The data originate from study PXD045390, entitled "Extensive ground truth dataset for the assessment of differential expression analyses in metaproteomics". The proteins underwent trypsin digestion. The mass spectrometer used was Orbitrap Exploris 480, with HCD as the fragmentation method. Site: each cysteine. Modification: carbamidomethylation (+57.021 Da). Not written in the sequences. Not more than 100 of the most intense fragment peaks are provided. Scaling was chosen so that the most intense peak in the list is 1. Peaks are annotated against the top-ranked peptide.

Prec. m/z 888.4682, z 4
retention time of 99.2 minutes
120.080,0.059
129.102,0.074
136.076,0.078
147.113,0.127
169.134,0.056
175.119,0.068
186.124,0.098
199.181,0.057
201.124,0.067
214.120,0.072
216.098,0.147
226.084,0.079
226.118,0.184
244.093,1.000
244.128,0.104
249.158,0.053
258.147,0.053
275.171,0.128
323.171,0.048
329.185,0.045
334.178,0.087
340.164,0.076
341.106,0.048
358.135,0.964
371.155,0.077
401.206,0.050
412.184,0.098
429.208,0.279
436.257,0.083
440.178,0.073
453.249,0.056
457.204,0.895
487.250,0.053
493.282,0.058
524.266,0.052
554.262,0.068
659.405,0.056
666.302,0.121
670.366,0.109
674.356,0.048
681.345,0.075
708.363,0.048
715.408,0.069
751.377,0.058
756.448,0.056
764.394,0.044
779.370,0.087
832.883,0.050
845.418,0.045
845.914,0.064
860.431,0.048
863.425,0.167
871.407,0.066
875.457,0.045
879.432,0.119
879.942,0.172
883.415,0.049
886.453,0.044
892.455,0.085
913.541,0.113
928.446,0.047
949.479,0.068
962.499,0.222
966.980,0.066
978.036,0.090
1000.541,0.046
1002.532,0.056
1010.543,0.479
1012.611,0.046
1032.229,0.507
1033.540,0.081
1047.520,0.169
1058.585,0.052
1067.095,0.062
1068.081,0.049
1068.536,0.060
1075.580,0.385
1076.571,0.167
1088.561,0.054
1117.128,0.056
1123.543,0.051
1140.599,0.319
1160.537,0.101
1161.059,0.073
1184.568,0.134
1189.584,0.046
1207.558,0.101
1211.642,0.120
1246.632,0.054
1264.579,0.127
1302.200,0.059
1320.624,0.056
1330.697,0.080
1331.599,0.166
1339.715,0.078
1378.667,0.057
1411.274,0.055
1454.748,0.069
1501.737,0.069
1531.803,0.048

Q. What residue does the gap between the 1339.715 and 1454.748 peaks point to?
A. Gap of 115.033 observed, consistent with residue mass 115.027 for aspartate (D).

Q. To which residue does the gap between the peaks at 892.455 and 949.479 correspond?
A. For a gap of 57.024, the match is glycine (G), with residue mass 57.021.

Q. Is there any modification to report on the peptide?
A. No, there is none to report.

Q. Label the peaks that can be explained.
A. 129.10 (y1-H2O), 147.11 (y1), 186.12 (internal-NV-CO), 214.12 (internal-NV), 216.10 (a2), 226.08 (b2-H2O), 226.12 (internal-PQ), 244.09 (b2), 244.13 (y4(2+)), 258.15 (y2-NH3), 275.17 (y2), 323.17 (internal-PPGA), 340.16 (internal-PQN), 341.11 (b3-NH3), 358.14 (b3), 371.16 (internal-PSGE), 401.21 (internal-SAEL), 429.21 (a4), 436.26 (internal-PPGAL), 440.18 (b4-NH3), 453.25 (internal-IPQN), 457.20 (b4), 487.25 (y4), 554.26 (b5), 670.37 (y12(2+)), 751.38 (a8), 756.45 (y6), 779.37 (b8), 892.46 (b9), 949.48 (b10), 1010.54 (y18(2+)), 1032.23 (y30(3+)), 1058.59 (y19-NH3(2+)), 1067.10 (y19(2+)), 1140.60 (y10), 1211.64 (y11), 1339.72 (y12), 1454.75 (y13), 1531.80 (b16)

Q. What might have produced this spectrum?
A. NENVPPGALGPSGEVIPQNIIDKAPSAELRPDQK (99%)

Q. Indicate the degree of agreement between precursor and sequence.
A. The mass error is +0.3 ppm, as the calculated m/z is 888.4680.

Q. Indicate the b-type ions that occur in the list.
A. b2, b3, b4, b5, b8, b9, b10 and b16.

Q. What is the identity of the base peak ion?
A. m/z 244.093 represents b2, namely the first 2 residues (NE), charge 1+.